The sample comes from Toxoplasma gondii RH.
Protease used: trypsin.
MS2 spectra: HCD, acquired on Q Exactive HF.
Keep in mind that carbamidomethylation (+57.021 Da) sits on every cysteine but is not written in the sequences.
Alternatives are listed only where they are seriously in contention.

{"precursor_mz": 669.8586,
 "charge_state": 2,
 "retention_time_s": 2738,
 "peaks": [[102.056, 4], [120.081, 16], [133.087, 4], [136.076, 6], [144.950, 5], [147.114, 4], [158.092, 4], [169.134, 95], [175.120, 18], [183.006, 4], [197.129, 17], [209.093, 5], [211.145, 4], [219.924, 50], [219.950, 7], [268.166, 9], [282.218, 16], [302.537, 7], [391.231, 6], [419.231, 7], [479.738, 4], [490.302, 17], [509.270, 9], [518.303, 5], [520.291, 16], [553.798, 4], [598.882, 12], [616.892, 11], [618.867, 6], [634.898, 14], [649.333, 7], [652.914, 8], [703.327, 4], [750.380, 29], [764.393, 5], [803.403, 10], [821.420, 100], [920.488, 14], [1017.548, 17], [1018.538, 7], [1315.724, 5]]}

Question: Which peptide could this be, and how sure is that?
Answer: [Gln->pyro-Glu]-QPLPVATETMLR
Probability: 99%
Close rivals: none close

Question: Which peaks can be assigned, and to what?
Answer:
- 102.06: imm E
- 158.09: y1-NH3
- 169.13: internal PV-CO
- 175.12: y1
- 197.13: internal PV
- 209.09: b2
- 211.15: internal PL
- 268.17: internal PVA
- 419.23: b4
- 490.30: a5
- 509.27: y9^2
- 518.30: b5
- 520.29: y4
- 649.33: y5
- 750.38: y6
- 803.40: y7-H2O
- 821.42: y7
- 920.49: b9
- 1017.55: y9